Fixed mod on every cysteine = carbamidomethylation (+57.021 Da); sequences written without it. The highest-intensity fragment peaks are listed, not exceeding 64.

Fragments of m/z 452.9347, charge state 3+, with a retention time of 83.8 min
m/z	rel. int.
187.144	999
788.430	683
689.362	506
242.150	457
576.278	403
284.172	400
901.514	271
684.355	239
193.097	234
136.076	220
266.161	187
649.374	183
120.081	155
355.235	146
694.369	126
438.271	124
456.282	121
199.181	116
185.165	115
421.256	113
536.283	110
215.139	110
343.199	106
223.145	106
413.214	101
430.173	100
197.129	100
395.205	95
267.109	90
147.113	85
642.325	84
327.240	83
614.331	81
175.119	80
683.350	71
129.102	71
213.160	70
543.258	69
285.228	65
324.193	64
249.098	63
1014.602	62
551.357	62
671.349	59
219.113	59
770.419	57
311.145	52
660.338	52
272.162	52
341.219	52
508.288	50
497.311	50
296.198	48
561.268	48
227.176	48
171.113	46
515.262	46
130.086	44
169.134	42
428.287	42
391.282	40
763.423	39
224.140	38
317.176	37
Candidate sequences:
- TLGALIVLYEHK (confident)
Mods: none; Elemental formula: C64H105N15O17; Theoretical neutral mass: 1355.7813 Da; Error: +0.7 ppm; Share of listed intensity explained: 72%; Bond coverage: 10 of 11; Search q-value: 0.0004; Specificity: one end was not made by the enzyme
Marked peaks: 129.10 [y1-H2O] | 130.09 [y1-NH3] | 136.08 [Imm-Y] | 147.11 [y1] | 171.11 [internal LG] | 185.17 [internal IV-CO] | 187.14 [a2] | 197.13 [b2-H2O] | 199.18 [internal LI-CO] | 213.16 [internal IV] | 215.14 [b2] | 227.18 [internal LI] | 242.15 [internal LGA] | 249.10 [internal EH-H2O] | 266.16 [y2-H2O] | 267.11 [internal EH] | 272.16 [b3] | 284.17 [y2] | 343.20 [b4] | 355.24 [internal LGAL] | 395.21 [y3-H2O] | 413.21 [y3] | 428.29 [a5] | 430.17 [internal YEH] | 438.27 [b5-H2O] | 456.28 [b5] | 543.26 [internal LYEH] | 551.36 [b6-H2O] | 576.28 [y4] | 671.35 [y5-H2O] | 689.36 [y5] | 770.42 [y6-H2O] | 788.43 [y6] | 901.51 [y7] | 1014.60 [y8]

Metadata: Spermatostyles microdissected from seminal vesicles, sperm removed, solubilised in Laemmli buffer, separated by SDS-PAGE into 4 slices, in-gel trypsin digestion; nanoLC C18 90 min gradient on Orbitrap Fusion Lumos, data-dependent top-20 CID MS/MS. Sample conditions: organism: Cuerna striata; material: spermatostyles (pooled from several males); extract: SDS-PAGE gel slice, in-gel tryptic digest; fraction: gel slice 3. Proteins were subjected to digestion with trypsin. Instrument used: Orbitrap Fusion Lumos.